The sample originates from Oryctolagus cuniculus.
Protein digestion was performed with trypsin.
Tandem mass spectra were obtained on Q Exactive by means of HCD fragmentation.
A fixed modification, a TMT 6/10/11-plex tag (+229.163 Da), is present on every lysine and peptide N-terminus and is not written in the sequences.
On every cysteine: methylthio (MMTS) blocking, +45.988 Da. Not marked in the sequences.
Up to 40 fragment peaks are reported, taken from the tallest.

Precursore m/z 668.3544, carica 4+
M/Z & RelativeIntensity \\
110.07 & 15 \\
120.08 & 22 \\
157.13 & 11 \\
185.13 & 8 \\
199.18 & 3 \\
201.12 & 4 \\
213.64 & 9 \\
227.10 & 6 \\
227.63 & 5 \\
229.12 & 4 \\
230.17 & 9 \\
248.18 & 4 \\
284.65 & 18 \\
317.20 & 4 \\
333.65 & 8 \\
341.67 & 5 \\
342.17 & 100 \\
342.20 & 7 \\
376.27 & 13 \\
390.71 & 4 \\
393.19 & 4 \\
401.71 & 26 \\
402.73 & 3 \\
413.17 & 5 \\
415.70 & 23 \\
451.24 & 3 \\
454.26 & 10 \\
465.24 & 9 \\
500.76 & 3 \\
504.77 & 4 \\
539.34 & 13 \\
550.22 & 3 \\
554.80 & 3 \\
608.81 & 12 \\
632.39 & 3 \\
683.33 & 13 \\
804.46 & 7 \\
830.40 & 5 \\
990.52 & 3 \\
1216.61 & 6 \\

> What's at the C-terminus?
Lysine (K).

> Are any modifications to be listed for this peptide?
Nope.

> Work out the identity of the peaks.
376.27: y1 +K | 539.34: y2 +Y | 804.46: y4 +HQ | 402.73: y4++ | 990.52: y6 +GE | 1216.61: y8 +PE | 608.81: y8++ | 317.20: b1 +S | 454.26: b2 +H | 227.63: b2++ | 284.65: b3++ +N | 683.33: b4 +D | 342.17: b4++ | 830.40: b5 +F | 415.70: b5++ | 465.24: b6++ +V | 500.76: b7++ +A | 333.65: b4-NH3++ | 157.13: int. AI-CO | 185.13: int. AI | 201.12: int. LD-CO | 227.10: int. PE | 229.12: int. LD | 413.17: int. PEGE | 550.22: int. PEGEH | 110.07: immonium H | 120.08: immonium F | 230.17: whole tag

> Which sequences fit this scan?
#1 SHNDFVAILDLPEGEHQYK: very high

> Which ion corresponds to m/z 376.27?
The peak at m/z 376.27 is the ion y1, which here means the last residue (K), charge 1+.

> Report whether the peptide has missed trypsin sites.
None.

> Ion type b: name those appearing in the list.
b1, b2, b3, b4, b5, b6 and b7.

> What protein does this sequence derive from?
Protein kinase AMP-activated non-catalytic subunit beta 2 (PRKAB2, A0A5F9DHV9), residues 108 to 126.